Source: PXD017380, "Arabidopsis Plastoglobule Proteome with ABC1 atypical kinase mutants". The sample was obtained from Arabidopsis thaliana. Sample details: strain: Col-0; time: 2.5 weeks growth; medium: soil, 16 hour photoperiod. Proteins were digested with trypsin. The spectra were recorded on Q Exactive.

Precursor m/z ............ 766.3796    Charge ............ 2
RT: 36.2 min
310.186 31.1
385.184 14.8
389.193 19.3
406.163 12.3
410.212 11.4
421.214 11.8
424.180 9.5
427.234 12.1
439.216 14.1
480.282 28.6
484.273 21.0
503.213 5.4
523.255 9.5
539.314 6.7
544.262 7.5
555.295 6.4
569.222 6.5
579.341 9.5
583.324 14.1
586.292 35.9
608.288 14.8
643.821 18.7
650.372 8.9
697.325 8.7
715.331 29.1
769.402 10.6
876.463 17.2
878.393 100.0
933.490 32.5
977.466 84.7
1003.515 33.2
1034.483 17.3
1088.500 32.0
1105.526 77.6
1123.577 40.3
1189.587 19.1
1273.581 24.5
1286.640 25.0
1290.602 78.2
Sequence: AGLGQQVYEFEYK 99%
Theoretical neutral mass: 1530.7355 Da; Matched intensity: 58%; Backbone bonds with an ion: 7 of 12; Order not shown by the fragments: A1-L3, G4-Q5, E11-K13
Fragment ions:
310.186 31.1 = unknown
385.184 14.8 = unknown
389.193 19.3 = unknown
406.163 12.3 = internal EFE
410.212 11.4 = b5-NH3
421.214 11.8 = y3-H2O
424.180 9.5 = unknown
427.234 12.1 = b5
439.216 14.1 = y3
480.282 28.6 = unknown
484.273 21.0 = unknown
503.213 5.4 = unknown
523.255 9.5 = unknown
539.314 6.7 = unknown
544.262 7.5 = y8-H2O++
555.295 6.4 = b6
569.222 6.5 = unknown
579.341 9.5 = unknown
583.324 14.1 = unknown
586.292 35.9 = y4
608.288 14.8 = y9-H2O++
643.821 18.7 = unknown
650.372 8.9 = unknown
697.325 8.7 = y5-H2O
715.331 29.1 = y5
769.402 10.6 = unknown
876.463 17.2 = unknown
878.393 100.0 = y6
933.490 32.5 = unknown
977.466 84.7 = y7
1003.515 33.2 = unknown
1034.483 17.3 = unknown
1088.500 32.0 = y8-NH3
1105.526 77.6 = y8
1123.577 40.3 = unknown
1189.587 19.1 = unknown
1273.581 24.5 = y10-NH3
1286.640 25.0 = unknown
1290.602 78.2 = y10